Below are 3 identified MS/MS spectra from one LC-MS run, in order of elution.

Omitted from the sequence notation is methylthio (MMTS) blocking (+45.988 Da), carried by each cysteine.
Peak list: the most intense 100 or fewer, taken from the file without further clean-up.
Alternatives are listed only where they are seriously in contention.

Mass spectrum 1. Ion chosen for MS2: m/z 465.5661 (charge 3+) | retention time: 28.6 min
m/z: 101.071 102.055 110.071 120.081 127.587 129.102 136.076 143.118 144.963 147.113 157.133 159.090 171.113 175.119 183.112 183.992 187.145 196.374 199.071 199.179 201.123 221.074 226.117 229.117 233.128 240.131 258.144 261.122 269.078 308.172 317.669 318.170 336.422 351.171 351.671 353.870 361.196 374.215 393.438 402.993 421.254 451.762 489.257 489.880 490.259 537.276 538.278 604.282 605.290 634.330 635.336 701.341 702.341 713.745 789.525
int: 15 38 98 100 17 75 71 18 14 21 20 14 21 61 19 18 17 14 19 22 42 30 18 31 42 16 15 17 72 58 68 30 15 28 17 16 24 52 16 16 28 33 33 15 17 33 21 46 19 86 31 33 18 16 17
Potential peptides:
1. AVHIGSEPDQWR (confidence 99%)
Interpreted peaks:
  110.071 imm. H
  175.119 y1
  308.172 b3
  604.282 y4
  102.055 imm. E
  701.341 y5
  489.257 y3
  351.171 y5++
  421.254 b4
  361.196 y2
  171.113 b2
  605.290 y4 iso1
  143.118 a2
  702.341 y5 iso1
  351.671 y5++ iso1
  490.259 y3 iso1
  258.144 internal-IGS
  101.071 imm. Q
  159.090 imm. W

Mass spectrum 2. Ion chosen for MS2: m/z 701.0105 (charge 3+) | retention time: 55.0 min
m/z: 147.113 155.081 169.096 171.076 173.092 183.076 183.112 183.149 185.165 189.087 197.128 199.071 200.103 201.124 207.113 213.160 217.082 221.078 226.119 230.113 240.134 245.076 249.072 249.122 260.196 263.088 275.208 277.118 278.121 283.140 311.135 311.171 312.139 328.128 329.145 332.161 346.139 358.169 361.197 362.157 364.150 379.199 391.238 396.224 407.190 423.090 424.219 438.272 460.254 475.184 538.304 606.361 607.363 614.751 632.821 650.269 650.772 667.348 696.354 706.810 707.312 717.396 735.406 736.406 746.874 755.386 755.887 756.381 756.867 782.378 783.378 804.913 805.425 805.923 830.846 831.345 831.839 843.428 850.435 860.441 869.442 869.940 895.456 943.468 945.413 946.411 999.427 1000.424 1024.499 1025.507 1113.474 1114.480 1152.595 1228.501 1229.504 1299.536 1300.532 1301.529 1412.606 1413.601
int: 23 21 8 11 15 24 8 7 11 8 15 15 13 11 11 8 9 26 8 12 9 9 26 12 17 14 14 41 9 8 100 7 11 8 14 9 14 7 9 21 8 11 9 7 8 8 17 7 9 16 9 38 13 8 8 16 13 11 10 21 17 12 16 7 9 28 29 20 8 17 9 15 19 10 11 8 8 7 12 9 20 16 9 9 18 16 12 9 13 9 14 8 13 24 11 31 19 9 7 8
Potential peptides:
1. ESFEVTQQKEIDEFMIK (confidence 99%)
Interpreted peaks:
  755.887 y12++ iso1
  755.386 y12++
  147.113 y1
  869.442 y14++
  782.378 y6
  260.196 y2
  869.940 y14++ iso1
  475.184 b4-H2O
  199.071 b2-H2O
  804.913 y13++
  346.139 b3-H2O
  1152.595 y9
  1024.499 y8
  667.348 y5
  696.354 y11-NH3++
  391.238 y3
  1025.507 y8 iso1
  860.441 y14-H2O++
  895.456 y7
  746.874 y12-NH3++
  783.378 y6 iso1
  538.304 y4
  217.082 b2
  189.087 a2
  364.150 b3
  358.169 internal-TQQ
Likely also present: EAQLCVLADNCDEPAYKK [z=3] - y2 275.208, b3 329.145, y3 438.272, y5 606.361, y6 735.406, y7 850.435, y8 999.427, y9 1113.474, y10 1228.501, y11 1299.536

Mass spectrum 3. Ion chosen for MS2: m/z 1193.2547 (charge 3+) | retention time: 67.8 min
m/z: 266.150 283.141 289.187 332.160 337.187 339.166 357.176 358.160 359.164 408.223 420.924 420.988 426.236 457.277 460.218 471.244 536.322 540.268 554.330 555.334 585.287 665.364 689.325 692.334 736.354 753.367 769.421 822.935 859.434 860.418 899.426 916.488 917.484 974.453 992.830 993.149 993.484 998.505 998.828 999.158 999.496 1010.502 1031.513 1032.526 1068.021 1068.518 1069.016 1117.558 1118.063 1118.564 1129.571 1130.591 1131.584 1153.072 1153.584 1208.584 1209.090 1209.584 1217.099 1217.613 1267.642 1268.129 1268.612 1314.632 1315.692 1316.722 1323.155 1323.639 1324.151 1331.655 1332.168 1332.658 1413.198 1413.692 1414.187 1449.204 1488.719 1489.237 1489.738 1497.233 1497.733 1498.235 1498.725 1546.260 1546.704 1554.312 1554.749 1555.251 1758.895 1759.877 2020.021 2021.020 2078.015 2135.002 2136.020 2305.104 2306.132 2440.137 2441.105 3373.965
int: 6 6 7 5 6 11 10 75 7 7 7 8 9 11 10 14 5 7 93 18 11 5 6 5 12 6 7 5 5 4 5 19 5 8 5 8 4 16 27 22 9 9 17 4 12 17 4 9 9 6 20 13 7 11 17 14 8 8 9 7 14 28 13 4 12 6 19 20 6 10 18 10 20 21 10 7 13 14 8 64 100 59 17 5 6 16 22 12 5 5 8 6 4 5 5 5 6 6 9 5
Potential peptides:
1. DIELNPAYQTQAVDNFNSELGKVDFSQPPAAAK (confidence 99%)
Interpreted peaks:
  1497.733 y28++ iso1
  554.330 y6
  358.160 b3
  1497.233 y28++
  1498.235 y28++ iso2
  1413.692 y26++ iso1
  1413.198 y26++
  916.488 y9
  1323.155 y25-NH3++
  1332.168 b24++ iso1
  555.334 y6 iso1
  1498.725 y28++ iso3
  1068.518 y20++ iso1
  1031.513 y10
  1153.584 y22++ iso1
  1267.642 y24++
  1208.584 y23-NH3++
  471.244 b4
  1488.719 y28-NH3++
  1130.591 y11
  1068.021 y20++
  736.354 b7-NH3
  1315.692 y13
  457.277 y5
  339.166 internal-ELN-H2O
  1153.072 y22++
  585.287 b5
  357.176 internal-ELN
  1414.187 y26++ iso2
  460.218 internal-PAYQ
  1331.655 b24++
  1118.063 y21++ iso1
  1117.558 y21++
  1217.099 y23++
  1010.502 y19++
  2020.021 y19
  1209.584 y23-NH3++ iso2
  1209.090 y23-NH3++ iso1
  1131.584 y11 iso1
  359.164 b3 iso1
  769.421 y8
  289.187 y3
  408.223 internal-PPAAA
  1118.564 y21++ iso2
  337.187 internal-PPAA
  283.141 internal-NPA
  689.325 internal-PAYQTQ
  2021.020 y19 iso1
  753.367 b7
  266.150 internal-PPA
  2136.020 y20 iso1
  665.364 y7-NH3
  332.160 internal-PAY
  822.935 y16++
  2135.002 y20
  1758.895 y17
  917.484 y9 iso1
  899.426 b8-NH3
  1069.016 y20++ iso2

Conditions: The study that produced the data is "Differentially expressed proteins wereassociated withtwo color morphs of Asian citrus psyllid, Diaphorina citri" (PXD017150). Taxon: Diaphorina citri. Whole psyllids cryoground, TCA/acetone precipitation, urea/TEAB resuspension, DTT reduction, MMTS alkylation, trypsin digestion, MCX SPE cleanup; LC-MS/MS on a Q Exactive. For digestion, trypsin was used. Tandem mass spectra were obtained on Q Exactive.